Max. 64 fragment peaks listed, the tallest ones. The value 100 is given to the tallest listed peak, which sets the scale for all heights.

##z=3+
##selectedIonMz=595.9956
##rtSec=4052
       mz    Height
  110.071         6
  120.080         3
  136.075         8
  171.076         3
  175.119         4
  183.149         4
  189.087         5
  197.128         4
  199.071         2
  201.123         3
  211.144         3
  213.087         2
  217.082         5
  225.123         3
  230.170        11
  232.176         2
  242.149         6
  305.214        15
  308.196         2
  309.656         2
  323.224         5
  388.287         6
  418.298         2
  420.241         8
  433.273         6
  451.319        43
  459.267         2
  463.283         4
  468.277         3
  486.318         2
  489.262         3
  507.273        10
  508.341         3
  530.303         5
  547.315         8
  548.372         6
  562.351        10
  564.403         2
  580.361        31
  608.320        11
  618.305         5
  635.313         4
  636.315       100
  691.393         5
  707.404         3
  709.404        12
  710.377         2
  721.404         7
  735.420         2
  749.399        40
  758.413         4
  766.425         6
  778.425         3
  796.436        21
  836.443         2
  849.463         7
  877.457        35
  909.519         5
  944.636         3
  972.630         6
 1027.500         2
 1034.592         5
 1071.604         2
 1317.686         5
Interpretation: (+304.21)-DSELQLSEEK(+304.21) [0.99]
PTMs: a TMTpro tag on the N-terminus and a TMTpro tag on K10
Precursor error: -0.2 ppm
Source protein: Serine/threonine-protein phosphatase 4 regulatory subunit 2 (Ppp4r2, Q0VGB7)
Protein's organism: Mus musculus
Neutral mass: 1784.965 Da
Order not fixed by the main ion series: none
Annotated peaks: 451.319 -> y1, 580.361 -> y2, 709.404 -> y3, 796.436 -> y4, 909.519 -> y5, 420.241 -> b1, 507.273 -> b2, 636.315 -> b3, 749.399 -> b4, 877.457 -> b5, 562.351 -> y2-H2O, 691.393 -> y3-H2O, 778.425 -> y4-H2O, 489.262 -> b2-H2O, 618.305 -> b3-H2O, 608.320 -> a3, 721.404 -> a4, 849.463 -> a5, 189.087 -> int SE-CO, 199.071 -> int SE-H2O, 201.123 -> int LS, 217.082 -> int SE, 242.149 -> int LQ, 305.214 -> tag ion

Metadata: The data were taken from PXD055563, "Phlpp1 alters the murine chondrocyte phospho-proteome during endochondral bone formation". Biological source: Mus musculus. Experimental condition: material: chondrocytes; extract: total protein (unenriched); fraction: 02. Enzymatic digestion was performed using trypsin. Which instrument? Orbitrap Fusion Lumos.